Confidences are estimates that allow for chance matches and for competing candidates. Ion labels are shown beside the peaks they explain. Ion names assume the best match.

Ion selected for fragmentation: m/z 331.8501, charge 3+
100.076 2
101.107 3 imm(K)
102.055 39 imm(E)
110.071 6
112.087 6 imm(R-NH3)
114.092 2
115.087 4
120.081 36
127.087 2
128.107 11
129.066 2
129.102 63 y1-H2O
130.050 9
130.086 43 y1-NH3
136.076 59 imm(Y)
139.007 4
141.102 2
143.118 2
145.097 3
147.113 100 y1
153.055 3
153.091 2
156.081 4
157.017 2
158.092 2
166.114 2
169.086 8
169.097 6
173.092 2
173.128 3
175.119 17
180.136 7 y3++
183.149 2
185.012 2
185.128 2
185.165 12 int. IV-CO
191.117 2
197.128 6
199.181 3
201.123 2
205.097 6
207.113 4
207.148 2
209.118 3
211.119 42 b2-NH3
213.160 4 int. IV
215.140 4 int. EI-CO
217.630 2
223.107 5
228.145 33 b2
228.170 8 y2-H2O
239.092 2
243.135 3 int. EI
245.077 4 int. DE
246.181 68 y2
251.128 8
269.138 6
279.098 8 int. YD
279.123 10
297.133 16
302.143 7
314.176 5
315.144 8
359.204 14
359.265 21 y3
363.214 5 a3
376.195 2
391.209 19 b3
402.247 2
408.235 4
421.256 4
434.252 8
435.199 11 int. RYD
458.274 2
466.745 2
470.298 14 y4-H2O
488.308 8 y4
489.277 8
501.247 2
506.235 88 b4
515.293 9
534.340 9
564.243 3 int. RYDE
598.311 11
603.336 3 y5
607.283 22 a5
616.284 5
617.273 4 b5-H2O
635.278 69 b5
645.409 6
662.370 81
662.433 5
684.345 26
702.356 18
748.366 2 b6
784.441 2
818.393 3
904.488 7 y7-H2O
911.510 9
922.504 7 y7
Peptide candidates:
1. ARYDEIVK (confident)
Calculated monoisotopic mass: 992.5291 Da; Precursor error: -0.6 ppm; Cleavages seen: 7 of 7; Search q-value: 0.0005; Neutral mass: 992.528 Da

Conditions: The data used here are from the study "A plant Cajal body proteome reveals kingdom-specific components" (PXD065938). In terms of species, the sample is from Nicotiana benthamiana. Recorded for this sample: material: leaf nuclear fractions and isolated Cajal bodies; extract: fluorescence-activated sorted nuclei and particles, crosslink reversed; method: label-free, Orbitrap Exploris 480, top20 HCD; pooled peak list. Protease used: trypsin. Peaks come from MaxQuant's processed lists, in which most multiply charged fragments are given as 1+.